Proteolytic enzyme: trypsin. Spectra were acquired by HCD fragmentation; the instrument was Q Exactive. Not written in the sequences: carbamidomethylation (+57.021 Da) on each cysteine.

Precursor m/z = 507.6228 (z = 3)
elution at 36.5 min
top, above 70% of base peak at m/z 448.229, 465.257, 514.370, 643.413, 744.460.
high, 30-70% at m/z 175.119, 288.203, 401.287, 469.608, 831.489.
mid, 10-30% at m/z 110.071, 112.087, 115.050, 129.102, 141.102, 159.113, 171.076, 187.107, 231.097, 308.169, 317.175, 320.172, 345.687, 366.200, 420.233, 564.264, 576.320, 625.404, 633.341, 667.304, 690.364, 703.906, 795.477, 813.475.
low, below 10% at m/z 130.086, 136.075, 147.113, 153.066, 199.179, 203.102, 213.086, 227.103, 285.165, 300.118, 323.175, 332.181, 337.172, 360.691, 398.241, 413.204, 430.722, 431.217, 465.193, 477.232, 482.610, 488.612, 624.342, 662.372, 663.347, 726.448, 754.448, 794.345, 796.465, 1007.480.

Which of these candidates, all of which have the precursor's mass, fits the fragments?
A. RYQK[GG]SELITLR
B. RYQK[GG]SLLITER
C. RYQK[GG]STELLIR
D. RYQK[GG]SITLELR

Option C, RYQK[GG]STELLIR. Number of matched b and y ions: 8 for A, 7 for B, 12 for C and 8 for D.

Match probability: 99%
Interpreted peaks: 112.087 -> imm(R-NH3) | 136.075 -> imm(Y) | 175.119 -> y1 | 203.102 -> internal-TE-CO | 213.086 -> internal-TE-H2O | 231.097 -> internal-TE | 288.203 -> y2 | 320.172 -> b2 | 337.172 -> b4-NH3++ | 345.687 -> b4++ | 401.287 -> y3 | 420.233 -> a3 | 430.722 -> b6-H2O++ | 431.217 -> b6-NH3++ | 448.229 -> b3 | 514.370 -> y4 | 625.404 -> y5-H2O | 643.413 -> y5 | 662.372 -> a4 | 690.364 -> b4 | 726.448 -> y6-H2O | 744.460 -> y6 | 813.475 -> y7-H2O | 831.489 -> y7 | 1007.480 -> b7